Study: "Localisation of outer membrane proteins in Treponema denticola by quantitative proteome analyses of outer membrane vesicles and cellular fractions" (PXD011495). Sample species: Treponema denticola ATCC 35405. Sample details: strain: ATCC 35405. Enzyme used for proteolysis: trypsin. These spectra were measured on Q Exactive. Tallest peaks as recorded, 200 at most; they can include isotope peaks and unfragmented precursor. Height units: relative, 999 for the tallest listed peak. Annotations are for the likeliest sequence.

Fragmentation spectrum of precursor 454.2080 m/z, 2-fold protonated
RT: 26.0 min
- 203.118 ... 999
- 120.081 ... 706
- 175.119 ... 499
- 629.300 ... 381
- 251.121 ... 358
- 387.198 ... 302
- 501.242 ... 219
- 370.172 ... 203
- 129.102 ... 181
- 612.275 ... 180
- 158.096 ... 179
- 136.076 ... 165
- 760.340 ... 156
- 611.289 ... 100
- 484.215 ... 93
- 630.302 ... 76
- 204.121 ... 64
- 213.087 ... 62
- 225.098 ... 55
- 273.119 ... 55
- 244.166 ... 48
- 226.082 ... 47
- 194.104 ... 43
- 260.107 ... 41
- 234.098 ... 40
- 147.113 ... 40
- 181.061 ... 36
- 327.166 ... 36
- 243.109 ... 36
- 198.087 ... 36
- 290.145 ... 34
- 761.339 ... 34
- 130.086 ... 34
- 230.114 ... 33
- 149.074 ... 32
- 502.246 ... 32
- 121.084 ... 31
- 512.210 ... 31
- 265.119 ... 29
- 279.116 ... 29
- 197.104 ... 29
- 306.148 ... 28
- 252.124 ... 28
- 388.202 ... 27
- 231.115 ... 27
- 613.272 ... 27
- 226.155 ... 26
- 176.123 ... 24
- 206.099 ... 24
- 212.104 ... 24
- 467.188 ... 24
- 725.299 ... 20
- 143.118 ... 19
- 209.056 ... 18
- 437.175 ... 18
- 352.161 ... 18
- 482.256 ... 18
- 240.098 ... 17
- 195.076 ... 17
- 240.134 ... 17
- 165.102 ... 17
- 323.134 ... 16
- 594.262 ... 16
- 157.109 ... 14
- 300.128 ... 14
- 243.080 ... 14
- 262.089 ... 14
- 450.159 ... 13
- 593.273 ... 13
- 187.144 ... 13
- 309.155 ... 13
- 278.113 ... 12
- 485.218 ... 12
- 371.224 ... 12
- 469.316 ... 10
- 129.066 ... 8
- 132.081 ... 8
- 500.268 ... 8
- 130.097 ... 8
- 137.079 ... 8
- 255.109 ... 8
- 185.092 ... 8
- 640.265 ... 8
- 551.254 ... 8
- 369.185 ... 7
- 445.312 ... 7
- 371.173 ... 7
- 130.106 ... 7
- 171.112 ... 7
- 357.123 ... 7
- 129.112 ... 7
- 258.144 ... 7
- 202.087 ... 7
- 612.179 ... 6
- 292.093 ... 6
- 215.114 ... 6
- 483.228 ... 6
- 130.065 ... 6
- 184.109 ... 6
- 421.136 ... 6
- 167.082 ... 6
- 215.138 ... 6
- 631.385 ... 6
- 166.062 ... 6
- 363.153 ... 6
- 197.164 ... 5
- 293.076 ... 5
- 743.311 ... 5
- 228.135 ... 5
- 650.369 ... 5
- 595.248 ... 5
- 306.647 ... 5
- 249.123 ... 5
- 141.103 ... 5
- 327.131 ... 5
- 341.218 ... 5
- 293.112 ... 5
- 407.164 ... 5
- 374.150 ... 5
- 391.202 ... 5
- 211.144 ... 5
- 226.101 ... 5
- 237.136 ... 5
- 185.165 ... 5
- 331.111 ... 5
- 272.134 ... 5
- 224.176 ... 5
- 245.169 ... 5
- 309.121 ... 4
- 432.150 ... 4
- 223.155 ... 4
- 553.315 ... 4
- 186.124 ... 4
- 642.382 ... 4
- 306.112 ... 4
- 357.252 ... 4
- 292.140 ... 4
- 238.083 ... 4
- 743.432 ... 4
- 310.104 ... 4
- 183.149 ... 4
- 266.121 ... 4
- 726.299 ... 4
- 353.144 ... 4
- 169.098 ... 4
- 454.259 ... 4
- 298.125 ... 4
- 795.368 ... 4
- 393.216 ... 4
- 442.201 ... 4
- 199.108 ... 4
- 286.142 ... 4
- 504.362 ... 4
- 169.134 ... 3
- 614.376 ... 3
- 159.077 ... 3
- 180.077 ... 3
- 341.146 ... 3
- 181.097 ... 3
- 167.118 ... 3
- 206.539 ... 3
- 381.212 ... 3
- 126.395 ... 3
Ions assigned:
* 175.119 = y1 +R
* 290.145 = y2 +D
* 387.198 = y3 +P
* 501.242 = y4 +N
* 251.121 = y4²⁺
* 629.300 = y5 +Q
* 760.340 = y6 +M
* 279.116 = b2 +FM
* 157.109 = y1-H2O
* 272.134 = y2-H2O
* 273.119 = y2-NH3
* 369.185 = y3-H2O
* 370.172 = y3-NH3
* 483.228 = y4-H2O
* 484.215 = y4-NH3
* 611.289 = y5-H2O
* 612.275 = y5-NH3
* 306.148 = y5-H2O²⁺
* 743.311 = y6-NH3
* 184.109 = NP-CO internal
* 185.092 = PD-CO internal
* 212.104 = NP internal
* 213.087 = PD internal
* 215.114 = QN-CO internal
* 243.109 = QN internal
* 260.107 = MQ internal
* 327.131 = NPD internal
* 374.150 = MQN internal
* 120.081 = imm. F
* 129.112 = imm. R
* 121.084 = imm. F 13C
* 176.123 = y1 13C
* 306.647 = y5-H2O²⁺ 13C
* 371.173 = y3-NH3 13C
* 388.202 = y3 13C
* 485.218 = y4-NH3 13C
* 502.246 = y4 13C
* 630.302 = y5 13C
* 761.339 = y6 13C
Assignment: FMQNPDR [0.99]
Modified residues: none
Chemical formula: C38H58N12O12S
Theoretical neutral mass: 906.4018 Da
Precursor error: -0.4 ppm
Share of listed intensity explained: 56%
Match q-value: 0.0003
Protein: Oligopeptidase F (pepF, Q73JD6)
Protein's organism: Treponema denticola
Observed mass: 906.401 Da
Order not fixed by the main ion series: none